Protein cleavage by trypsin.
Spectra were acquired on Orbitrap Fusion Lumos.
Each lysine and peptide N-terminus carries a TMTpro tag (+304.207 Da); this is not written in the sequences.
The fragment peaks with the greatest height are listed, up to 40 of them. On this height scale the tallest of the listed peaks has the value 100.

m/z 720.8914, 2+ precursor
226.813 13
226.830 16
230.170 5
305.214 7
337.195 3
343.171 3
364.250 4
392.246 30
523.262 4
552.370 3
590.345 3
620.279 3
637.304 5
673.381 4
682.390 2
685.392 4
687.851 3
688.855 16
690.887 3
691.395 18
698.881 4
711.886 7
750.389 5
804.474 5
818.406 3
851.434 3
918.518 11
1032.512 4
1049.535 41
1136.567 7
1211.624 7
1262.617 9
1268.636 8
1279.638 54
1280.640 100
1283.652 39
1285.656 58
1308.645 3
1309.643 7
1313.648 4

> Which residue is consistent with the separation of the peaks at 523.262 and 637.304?
Measured gap 114.042 versus residue mass 114.043: a match to asparagine (N).

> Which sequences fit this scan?
  SPTTLNYQGR, probability 99%

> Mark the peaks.
m/z 305.214: intact tag
m/z 343.171: y3-NH3
m/z 364.250: a1
m/z 392.246: b1
m/z 523.262: y4
m/z 590.345: b3
m/z 620.279: y5-NH3
m/z 637.304: y5
m/z 673.381: b4-H2O
m/z 691.395: b4
m/z 711.886: parent-H2O 2+
m/z 750.389: y6
m/z 804.474: b5
m/z 851.434: y7
m/z 918.518: b6
m/z 1032.512: y9-NH3
m/z 1049.535: y9

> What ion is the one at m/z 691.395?
Ion: b4. m/z: 691.395. Corresponds to the first 4 residues (SPTT), charge 1+.

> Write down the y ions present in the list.
y4, y5, y6, y7 and y9.

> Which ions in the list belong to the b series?
b1, b3, b4, b5 and b6.